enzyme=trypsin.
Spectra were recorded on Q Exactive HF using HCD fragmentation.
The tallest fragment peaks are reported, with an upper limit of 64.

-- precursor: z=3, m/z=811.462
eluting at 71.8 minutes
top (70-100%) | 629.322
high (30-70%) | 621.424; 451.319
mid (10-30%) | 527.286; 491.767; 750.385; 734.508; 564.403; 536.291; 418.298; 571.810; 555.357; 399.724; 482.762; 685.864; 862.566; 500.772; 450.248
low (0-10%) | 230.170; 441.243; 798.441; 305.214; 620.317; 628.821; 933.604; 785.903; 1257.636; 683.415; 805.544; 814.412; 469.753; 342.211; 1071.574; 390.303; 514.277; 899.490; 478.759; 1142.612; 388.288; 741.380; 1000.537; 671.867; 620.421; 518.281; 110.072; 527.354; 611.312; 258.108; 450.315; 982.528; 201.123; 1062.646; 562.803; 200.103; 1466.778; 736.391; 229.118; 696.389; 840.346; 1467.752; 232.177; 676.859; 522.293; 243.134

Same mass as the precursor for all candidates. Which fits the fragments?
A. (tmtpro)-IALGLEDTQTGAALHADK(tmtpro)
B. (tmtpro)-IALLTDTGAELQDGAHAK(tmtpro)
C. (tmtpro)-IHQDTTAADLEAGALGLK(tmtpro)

The answer is (tmtpro)-IHQDTTAADLEAGALGLK(tmtpro), option C. Matched ions (b and y): 2 for A, 2 for B and 28 for C.

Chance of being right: 99%
Assignments: b9++ = 629.322, y3 = 621.424, y1 = 451.319, b7-H2O++ = 527.286, b6-H2O++ = 491.767, b11++ = 750.385, y4 = 734.508, y2 = 564.403, b7++ = 536.291, b1 = 418.298, b8++ = 571.810, b2 = 555.357, b4++ = 399.724, b10++ = 685.864, y6 = 862.566, b6++ = 500.772, b5++ = 450.248, b5-H2O++ = 441.243, b4 = 798.441, cleaved tag = 305.214, b9-H2O++ = 620.317, y7 = 933.604, b12++ = 785.903, b9 = 1257.636, b3 = 683.415, y5 = 805.544, b13++ = 814.412, b3++ = 342.211, b7 = 1071.574, a1 = 390.303, b5 = 899.490, b8 = 1142.612, b11-H2O++ = 741.380, b6 = 1000.537, immonium H = 110.072, int(AAD) = 258.108, b6-H2O = 982.528, int(DL-CO) = 201.123, y8 = 1062.646, b8-H2O++ = 562.803, int(AGA) = 200.103, int(DL) = 229.118, b10-H2O++ = 676.859, int(LE) = 243.134